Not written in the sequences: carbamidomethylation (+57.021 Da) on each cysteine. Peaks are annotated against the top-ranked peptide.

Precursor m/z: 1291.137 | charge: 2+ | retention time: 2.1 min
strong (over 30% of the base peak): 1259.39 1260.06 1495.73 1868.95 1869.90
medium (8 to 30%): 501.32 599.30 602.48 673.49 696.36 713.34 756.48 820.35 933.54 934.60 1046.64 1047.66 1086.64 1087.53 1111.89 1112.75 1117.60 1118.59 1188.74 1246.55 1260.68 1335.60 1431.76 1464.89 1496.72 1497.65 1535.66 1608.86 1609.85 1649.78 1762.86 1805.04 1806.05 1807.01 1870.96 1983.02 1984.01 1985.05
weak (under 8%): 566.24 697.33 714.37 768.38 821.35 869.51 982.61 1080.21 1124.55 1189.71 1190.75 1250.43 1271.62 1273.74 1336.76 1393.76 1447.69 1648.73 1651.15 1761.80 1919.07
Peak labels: 602.48 [y6], 673.49 [y7 +A], 820.35 [y8 +M[Oxidation]], 933.54 [y9 +L], 1046.64 [y10 +L], 1117.60 [y11 +A], 1188.74 [y12 +A], 1335.60 [y13 +F], 1495.73 [y14 +C], 1608.86 [y15 +L], 1868.95 [y17 +PY], 1983.02 [y18 +N], 1111.89 [y21^2 +PAA], 599.30 [b6], 713.34 [b7 +N], 1086.64 [b10 +PYL], 1246.55 [b11 +C], 1393.76 [b12 +F], 1535.66 [b14 +AA], 1648.73 [b15 +L], 1761.80 [b16 +L], 696.36 [b7-17], 1447.69 [b13-17], 697.33 [b7-17 isotope], 714.37 [b7 isotope], 821.35 [y8 isotope], 934.60 [y9 isotope], 1047.66 [y10 isotope], 1087.53 [b10 isotope], 1118.59 [y11 isotope], 1189.71 [y12 isotope], 1336.76 [y13 isotope], 1496.72 [y14 isotope], 1762.86 [b16 isotope], 1869.90 [y17 isotope], 1984.01 [y18 isotope]
Top candidate: FPDPAANPYLCFAALLM[Oxidation]AGLDGIK
ID confidence: near certain, 99%
Other contenders: none close
PTMs: oxidation on M17; Theoretical neutral mass: 2580.2757 Da; Matched intensity: 58%; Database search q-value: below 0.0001; Measured neutral mass: 2580.259 Da; Order not shown by the fragments: F1-D3, P4-A6, P8-Y9, G19-K24

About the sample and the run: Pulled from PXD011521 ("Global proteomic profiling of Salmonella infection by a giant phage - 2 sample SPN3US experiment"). Enzyme: trypsin. MS instrument: LTQ Orbitrap Velos. Expect fragment mass errors of up to 0.5 m/z.